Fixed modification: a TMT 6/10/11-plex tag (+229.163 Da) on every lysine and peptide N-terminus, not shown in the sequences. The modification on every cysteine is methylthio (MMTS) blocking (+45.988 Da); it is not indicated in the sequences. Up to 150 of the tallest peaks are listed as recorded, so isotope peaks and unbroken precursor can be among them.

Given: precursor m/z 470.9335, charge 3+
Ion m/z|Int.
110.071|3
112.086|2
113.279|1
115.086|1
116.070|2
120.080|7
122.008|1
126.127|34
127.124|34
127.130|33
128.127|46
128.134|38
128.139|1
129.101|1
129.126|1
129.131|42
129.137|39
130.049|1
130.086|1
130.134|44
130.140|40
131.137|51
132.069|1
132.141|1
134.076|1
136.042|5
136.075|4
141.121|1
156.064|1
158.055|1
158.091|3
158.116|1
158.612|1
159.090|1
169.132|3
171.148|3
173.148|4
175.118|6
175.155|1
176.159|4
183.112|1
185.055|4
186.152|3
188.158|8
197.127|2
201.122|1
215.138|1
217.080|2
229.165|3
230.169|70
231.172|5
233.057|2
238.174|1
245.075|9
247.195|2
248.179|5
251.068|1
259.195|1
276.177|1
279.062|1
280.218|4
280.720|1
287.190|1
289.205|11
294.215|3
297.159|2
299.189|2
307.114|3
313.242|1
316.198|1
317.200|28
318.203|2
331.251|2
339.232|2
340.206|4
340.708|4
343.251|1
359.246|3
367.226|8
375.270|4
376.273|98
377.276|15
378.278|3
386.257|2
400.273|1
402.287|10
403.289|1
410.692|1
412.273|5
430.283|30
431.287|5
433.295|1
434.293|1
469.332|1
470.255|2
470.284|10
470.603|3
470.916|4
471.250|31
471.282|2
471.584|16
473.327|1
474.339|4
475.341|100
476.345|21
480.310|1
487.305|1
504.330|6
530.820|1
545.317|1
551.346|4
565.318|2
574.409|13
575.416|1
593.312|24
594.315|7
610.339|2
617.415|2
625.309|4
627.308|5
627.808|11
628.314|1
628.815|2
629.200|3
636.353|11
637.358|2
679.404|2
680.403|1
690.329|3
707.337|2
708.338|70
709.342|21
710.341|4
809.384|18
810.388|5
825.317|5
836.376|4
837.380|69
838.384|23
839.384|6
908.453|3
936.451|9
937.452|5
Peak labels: {"475.341": "y2", "376.273": "y1", "708.338": "b4", "230.169": "cleaved tag", "837.380": "b5", "131.137": "reporter", "128.127": "reporter", "130.134": "reporter", "129.131": "reporter", "130.140": "reporter", "129.137": "reporter", "128.134": "reporter", "127.124": "reporter", "126.127": "reporter", "127.130": "reporter", "430.283": "b2", "317.200": "b1", "593.312": "b3", "838.384": "b5 isotope", "709.342": "b4 isotope", "476.345": "y2 isotope", "809.384": "a5", "377.276": "y1 isotope", "574.409": "y3", "289.205": "a1", "402.287": "a2", "936.451": "b6", "245.075": "int DE", "594.315": "b3 isotope", "839.384": "b5 2nd isotope", "231.172": "cleaved tag isotope", "431.287": "b2 isotope", "937.452": "b6 isotope", "810.388": "a5 isotope", "412.273": "b2-H2O", "710.341": "b4 2nd isotope", "378.278": "y1 2nd isotope", "908.453": "a6", "359.246": "y1-NH3", "690.329": "b4-H2O", "217.080": "int DE-CO", "565.318": "a3", "318.203": "b1 isotope", "129.126": "reporter", "279.062": "int M(diox)D", "251.068": "int M(diox)D-CO", "403.289": "a2 isotope", "128.139": "reporter", "575.416": "y3 isotope", "238.174": "y2++", "132.141": "reporter isotope"}
Likeliest peptide: SLM(diox)DEVVK
Posterior probability: 90%
Chemical formula: C55[13C]8H109N11[15N]2O20S | Bond coverage: 7 of 7 | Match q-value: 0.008 | Measured neutral mass: 1409.779 Da | Order taken from the database: none

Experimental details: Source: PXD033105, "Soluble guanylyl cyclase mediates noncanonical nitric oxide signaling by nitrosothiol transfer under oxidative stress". Species in the dataset: Mus musculus and Rattus norvegicus. Digested with trypsin. Instrument for these spectra: Q Exactive HF.